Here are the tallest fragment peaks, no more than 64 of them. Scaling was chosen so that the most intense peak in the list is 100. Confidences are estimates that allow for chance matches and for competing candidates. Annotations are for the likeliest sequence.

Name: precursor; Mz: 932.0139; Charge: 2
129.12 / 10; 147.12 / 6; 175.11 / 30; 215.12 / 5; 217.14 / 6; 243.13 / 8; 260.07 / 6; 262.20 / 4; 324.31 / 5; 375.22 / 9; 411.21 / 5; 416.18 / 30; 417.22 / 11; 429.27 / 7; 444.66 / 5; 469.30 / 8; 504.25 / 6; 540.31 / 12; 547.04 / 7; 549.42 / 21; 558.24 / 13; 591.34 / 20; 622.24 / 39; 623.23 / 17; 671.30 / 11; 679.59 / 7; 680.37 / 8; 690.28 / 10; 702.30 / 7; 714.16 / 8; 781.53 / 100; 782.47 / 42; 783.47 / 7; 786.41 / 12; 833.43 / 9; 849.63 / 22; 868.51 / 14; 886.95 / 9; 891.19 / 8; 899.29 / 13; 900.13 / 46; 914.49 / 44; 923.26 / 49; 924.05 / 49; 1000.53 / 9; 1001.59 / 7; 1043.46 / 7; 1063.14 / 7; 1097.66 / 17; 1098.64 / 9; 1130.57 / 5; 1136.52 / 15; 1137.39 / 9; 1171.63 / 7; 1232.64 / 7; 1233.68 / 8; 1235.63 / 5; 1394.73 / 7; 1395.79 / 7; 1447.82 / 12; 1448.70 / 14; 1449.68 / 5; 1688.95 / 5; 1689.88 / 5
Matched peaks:
- y1, 175.11
- y3, 416.18
- y7, 786.41
- y8, 899.29
- y13, 1394.73
- y15^2, 833.43
- b4, 469.30
- b12, 1235.63
- b14, 1447.82
- b16, 1688.95
- prec-H2O^2, 923.26
- y3 13C, 417.22
- y13 13C, 1395.79
- b16 13C, 1689.88
Suggested sequence: VVNRHGTISLTGPDLQR
Confidence: 0.90
Theoretical neutral mass: 1862.0122 Da
Precursor error: +0.5 ppm
Matched intensity: 22%
Backbone bonds with an ion: 7 of 16
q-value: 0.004
Neutral mass: 1862.013 Da

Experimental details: Proteins were subjected to digestion with trypsin. The spectra come from Orbitrap Fusion, and fragmentation was by HCD. Fragments were measured at unit resolution, so match them within 0.5 m/z.